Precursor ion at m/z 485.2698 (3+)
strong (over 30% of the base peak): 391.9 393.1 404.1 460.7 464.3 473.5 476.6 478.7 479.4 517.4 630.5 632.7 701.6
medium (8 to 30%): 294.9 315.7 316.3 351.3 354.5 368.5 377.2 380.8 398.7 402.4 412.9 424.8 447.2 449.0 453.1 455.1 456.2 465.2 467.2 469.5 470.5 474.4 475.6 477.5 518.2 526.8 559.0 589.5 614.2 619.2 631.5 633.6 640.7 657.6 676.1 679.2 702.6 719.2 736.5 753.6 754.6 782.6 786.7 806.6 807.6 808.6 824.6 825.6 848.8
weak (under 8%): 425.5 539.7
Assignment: QVIHGAFALDNLR (confidence 99%)
Modified residues: none; Molecular formula: C65H104N20O18; Mass error: +2.6 ppm; Matched intensity: 37%; Bonds covered: 8 of 12; Observed mass: 1452.788 Da; Stretches of unproven order: Q1-V2, I3-G5, N11-L12
Fragment ions:
| m/z | ion |
|---|---|
| 479.4 | parent-H2O^3+ |
| 517.4 | y(4) |
| 630.5 | y(5) |
| 460.7 | y(8)^2+ |
| 701.6 | y(6) |
| 518.2 | y(4) isotope |
| 469.5 | b(9)^2+ |
| 412.9 | b(8)^2+ |
| 824.6 | b(8) |
| 631.5 | y(5) isotope |
| 614.2 | y(11)^2+ |
| 526.8 | b(10)^2+ |
| 640.7 | b(12)^2+ |
| 402.4 | y(3) |
| 424.8 | y(7)^2+ |
| 753.6 | b(7) |
| 351.3 | y(6)^2+ |
| 825.6 | b(8) isotope |
| 702.6 | y(6) isotope |

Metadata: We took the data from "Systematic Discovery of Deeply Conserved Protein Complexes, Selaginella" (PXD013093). Source species: Selaginella moellendorffii. Sample conditions: run type: fraction series; material: green tissue; extract: native protein extract, size exclusion chromatography; fraction: SEC fraction 12. Digestion of the proteins employed trypsin. Instrument = Orbitrap Fusion Lumos. MS2 resolution: low (0.5 m/z tolerance).